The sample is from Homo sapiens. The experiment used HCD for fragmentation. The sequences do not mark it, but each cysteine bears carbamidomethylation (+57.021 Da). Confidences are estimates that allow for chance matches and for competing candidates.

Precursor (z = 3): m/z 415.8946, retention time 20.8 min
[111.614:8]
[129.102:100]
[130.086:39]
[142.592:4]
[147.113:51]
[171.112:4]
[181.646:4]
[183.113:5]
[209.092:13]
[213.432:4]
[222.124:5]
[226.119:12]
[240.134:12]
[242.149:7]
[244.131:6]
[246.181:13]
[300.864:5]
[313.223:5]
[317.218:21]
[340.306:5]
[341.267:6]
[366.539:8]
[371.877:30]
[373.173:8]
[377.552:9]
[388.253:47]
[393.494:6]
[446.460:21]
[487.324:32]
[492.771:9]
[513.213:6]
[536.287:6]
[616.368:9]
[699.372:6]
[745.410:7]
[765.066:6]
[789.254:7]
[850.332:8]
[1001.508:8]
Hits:
1. DKEKEEVAAVK 99%
Modifications: none | Elemental formula: C53H92N14O20 | Theoretical neutral mass: 1244.6612 Da | Protein: Sperm surface protein Sp17 (SPA17, Q15506) | Location: 110-120 | Measured neutral mass: 1244.662 Da
Marked peaks: y1-H2O+ (129.102) | y1-NH3+ (130.086) | y1+ (147.113) | int VA (171.112) | b2-H2O+ (226.119) | int VAA (242.149) | b2+ (244.131) | y2+ (246.181) | y3+ (317.218) | b3+ (373.173) | y10+++ (377.552) | y4+ (388.253) | y5+ (487.324) | y9-H2O++ (492.771) | y6+ (616.368) | y7+ (745.410)